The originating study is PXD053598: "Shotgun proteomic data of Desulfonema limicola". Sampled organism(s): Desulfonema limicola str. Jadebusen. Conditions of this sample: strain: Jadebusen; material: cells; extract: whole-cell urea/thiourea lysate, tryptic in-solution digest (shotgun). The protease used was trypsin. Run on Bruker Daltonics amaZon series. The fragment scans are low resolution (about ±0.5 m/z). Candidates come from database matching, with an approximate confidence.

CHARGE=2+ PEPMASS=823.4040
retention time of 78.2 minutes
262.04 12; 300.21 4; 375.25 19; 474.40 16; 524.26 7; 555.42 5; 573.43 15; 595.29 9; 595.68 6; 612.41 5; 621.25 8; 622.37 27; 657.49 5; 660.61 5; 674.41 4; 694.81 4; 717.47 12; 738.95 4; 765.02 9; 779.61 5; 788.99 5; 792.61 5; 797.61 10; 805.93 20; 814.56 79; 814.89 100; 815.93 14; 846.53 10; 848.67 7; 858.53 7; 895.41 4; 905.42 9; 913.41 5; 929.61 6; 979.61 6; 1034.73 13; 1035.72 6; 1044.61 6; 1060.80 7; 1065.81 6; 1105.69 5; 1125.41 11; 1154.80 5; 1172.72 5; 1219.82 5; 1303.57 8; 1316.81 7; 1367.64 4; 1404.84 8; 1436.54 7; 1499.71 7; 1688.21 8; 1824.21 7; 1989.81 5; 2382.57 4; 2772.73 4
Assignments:
- y_2, 262.04
- y_3, 375.25
- y_4, 474.40
- b_5-NH3, 524.26
- y_5-H2O, 555.42
- y_5, 573.43
- b_6-NH3, 595.29
- b_6, 612.41
- y_6, 660.61
- y_7, 717.47
- precursor-H2O(2+), 814.89
- y_8, 846.53
- b_9, 929.61
- y_10, 1034.73
- y_10+i, 1035.72
- y_11, 1105.69
- b_12, 1172.72
- y_12, 1219.82
- y_13-NH3, 1316.81
- b_14-NH3, 1367.64
- y_14, 1404.84
- b_15, 1499.71
Best match: QIANNAGMEGSVVIDK (near certain)
Modified residues: none; Molecular formula: C68H116N20O25S; Theoretical neutral mass: 1644.8141 Da; Mass error: -12.6 ppm; Share of listed intensity explained: 46%; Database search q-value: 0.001; Protein match: Chaperonin GroEL (groL, A0A975BD65)